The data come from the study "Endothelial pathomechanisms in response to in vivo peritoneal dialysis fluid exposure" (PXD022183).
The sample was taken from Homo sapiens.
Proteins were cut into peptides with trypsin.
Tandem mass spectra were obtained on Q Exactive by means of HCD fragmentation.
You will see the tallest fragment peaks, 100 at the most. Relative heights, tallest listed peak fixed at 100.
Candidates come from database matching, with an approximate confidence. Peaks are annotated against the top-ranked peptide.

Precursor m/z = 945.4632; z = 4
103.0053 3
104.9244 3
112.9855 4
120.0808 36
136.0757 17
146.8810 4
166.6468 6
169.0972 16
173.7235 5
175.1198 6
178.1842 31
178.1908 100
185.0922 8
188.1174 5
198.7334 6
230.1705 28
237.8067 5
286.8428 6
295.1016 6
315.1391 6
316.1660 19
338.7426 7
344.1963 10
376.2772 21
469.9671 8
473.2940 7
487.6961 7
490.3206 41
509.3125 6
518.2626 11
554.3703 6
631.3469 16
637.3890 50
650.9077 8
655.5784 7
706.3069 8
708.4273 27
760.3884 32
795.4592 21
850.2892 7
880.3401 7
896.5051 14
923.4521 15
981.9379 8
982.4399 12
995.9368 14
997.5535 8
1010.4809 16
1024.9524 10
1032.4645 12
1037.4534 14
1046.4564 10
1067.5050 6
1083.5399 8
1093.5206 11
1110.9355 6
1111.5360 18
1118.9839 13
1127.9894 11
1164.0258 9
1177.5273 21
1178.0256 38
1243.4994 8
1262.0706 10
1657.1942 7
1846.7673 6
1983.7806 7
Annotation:
120.08: F immonium
136.08: Y immonium
169.10: int(PA)
230.17: tag ion
316.17: int(PAF)
376.28: y(1)
473.29: y(2)-NH3
490.32: y(2)
518.26: b(3)
631.35: b(4)
637.39: y(3)
708.43: y(4)
760.39: b(5)
795.46: y(5)
896.51: y(6)
923.45: b(6)
995.94: b(16)++
997.55: y(7)
1010.48: b(7)
1037.45: b(17)-H2O++
1046.46: b(17)++
1083.54: a(8)
1093.52: b(8)-H2O
1111.54: b(8)
1118.98: b(18)-H2O++
1127.99: b(18)++
1177.53: b(19)++
1178.03: b(19)++ M+1
Putative IDs:
#1 [TMT6plex]-AGC[Carbamidomethyl]LEYSTPQGQDC[Carbamidomethyl]GHTYVPAFITTSAFNK[TMT6plex]	very high, 99%
Modified residues: a TMT 6/10/11-plex tag on the N-terminus, carbamidomethylation on C3, carbamidomethylation on C14 and a TMT 6/10/11-plex tag on K30
Mass error: +1.7 ppm
Share of listed intensity explained: 59%
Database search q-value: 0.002
Protein's organism: Homo sapiens
Observed mass: 3777.824 Da
Residues whose order the peaks leave open: A1-C3, P9-H16, P20-I23